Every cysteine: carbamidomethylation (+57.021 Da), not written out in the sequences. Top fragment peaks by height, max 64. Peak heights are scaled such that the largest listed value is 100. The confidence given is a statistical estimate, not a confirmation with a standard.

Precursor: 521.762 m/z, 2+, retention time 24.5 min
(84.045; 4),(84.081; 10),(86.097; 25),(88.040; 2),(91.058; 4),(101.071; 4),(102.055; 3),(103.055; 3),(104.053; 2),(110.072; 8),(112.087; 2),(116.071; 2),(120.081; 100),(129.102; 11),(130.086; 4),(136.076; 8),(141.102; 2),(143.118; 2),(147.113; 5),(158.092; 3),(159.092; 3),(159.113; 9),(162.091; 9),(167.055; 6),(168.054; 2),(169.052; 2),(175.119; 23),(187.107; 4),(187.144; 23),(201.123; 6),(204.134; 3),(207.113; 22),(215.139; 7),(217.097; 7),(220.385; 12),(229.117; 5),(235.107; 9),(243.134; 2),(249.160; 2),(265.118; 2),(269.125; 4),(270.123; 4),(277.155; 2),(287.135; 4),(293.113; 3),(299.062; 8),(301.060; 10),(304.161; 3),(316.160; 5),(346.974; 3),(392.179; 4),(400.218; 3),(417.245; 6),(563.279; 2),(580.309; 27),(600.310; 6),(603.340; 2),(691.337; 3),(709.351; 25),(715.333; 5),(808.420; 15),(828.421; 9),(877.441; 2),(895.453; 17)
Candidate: FSVEYIER, probability 99%
Intensity explained: 67%; Bonds covered: 7 of 7; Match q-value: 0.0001; Protein match: Ubiquitin ligase complex F-box protein UFO1 (UFO1, Q04511); Organism: Saccharomyces cerevisiae; Stretches of unproven order: none
Peaks accounted for: 175.12 y1, 304.16 y2, 417.25 y3, 580.31 y4, 709.35 y5, 808.42 y6, 895.45 y7, 235.11 b2, 158.09 y1-NH3, 287.14 y2-NH3, 400.22 y3-NH3, 563.28 y4-NH3, 691.34 y5-H2O, 877.44 y7-H2O, 217.10 b2-H2O, 207.11 a2, 159.11 internal SV-CO, 187.11 internal SV, 201.12 internal VE-CO, 215.14 internal IE-CO, 229.12 internal VE, 243.13 internal IE, 249.16 internal YI-CO, 265.12 internal EY-CO, 277.16 internal YI, 293.11 internal EY, 392.18 internal VEY, 84.05 E-H2O immonium, 86.10 L/I immonium, 102.06 E immonium, 112.09 R-NH3 immonium, 120.08 F immonium, 136.08 Y immonium

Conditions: Derived from Saccharomyces cerevisiae. The study asks whether Plasmodium falciparum NEDD8 is a functional NEDD8 that conjugates to cullins. HA-tagged PfNEDD8 or yeast Rub1 was expressed in a Saccharomyces cerevisiae rub1 deletion strain, and anti-HA immunoprecipitates were analysed by mass spectrometry in three independent experiments. Immunoprecipitates from the wild type strain served as the negative control. Sample details: strain: BY4741; material: anti-HA immunoprecipitate of cell lysate; genotype: rub1 deletion expressing HA-tagged P. falciparum NEDD8; treatment: anti-HA immunoprecipitation; medium: YPD; extract: in-gel tryptic digest. Enzyme used for proteolysis: trypsin. Tandem mass spectra were obtained on Q Exactive HF by means of HCD fragmentation.